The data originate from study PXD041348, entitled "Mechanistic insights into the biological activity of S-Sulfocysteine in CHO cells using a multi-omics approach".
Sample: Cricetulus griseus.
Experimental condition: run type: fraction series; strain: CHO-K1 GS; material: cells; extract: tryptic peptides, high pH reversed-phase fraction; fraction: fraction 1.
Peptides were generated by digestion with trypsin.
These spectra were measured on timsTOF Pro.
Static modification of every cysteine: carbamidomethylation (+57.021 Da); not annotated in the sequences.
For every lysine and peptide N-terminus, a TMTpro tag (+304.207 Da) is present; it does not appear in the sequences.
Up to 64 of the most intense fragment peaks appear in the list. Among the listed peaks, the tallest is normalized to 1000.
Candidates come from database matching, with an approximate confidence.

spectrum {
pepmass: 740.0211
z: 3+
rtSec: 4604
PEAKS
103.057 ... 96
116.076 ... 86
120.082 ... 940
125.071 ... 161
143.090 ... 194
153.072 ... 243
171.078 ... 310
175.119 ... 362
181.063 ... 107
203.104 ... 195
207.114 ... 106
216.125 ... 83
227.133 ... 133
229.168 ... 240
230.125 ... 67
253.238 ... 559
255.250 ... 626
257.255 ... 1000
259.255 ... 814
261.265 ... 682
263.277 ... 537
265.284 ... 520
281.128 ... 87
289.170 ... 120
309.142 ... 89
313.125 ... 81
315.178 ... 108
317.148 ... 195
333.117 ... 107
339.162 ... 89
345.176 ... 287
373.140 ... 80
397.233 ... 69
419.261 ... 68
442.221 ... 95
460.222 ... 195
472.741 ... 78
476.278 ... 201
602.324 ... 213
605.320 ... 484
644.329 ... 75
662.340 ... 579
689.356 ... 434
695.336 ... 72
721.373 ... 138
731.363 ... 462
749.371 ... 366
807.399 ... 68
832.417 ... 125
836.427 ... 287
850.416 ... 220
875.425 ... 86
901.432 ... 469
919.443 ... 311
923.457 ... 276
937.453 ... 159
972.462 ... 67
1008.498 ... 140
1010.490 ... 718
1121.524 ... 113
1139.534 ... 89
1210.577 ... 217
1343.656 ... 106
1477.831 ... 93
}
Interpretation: NGEGSTSAAESSFSQEVAR (99%)
PTMs: only the fixed ones | Formula: C84[13C]7H145N25[15N]2O37 | Monoisotopic mass: 2217.0470 Da | Bond coverage: 15 of 18 | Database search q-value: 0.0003 | Cleavage: one end was not made by the enzyme | Order not shown by the fragments: Q15-A18
Interpreted peaks: 120.082 is imm(F), 175.119 is y1, 345.176 is y6++, 419.261 is b1, 476.278 is b2, 602.324 is y5, 605.320 is b3, 644.329 is b4-H2O, 662.340 is b4, 689.356 is y6, 731.363 is b5-H2O, 749.371 is b5, 832.417 is b6-H2O, 836.427 is y7, 850.416 is b6, 919.443 is b7-H2O, 923.457 is y8, 937.453 is b7, 1008.498 is b8, 1010.490 is y9, 1121.524 is y10-H2O, 1139.534 is y10, 1210.577 is y11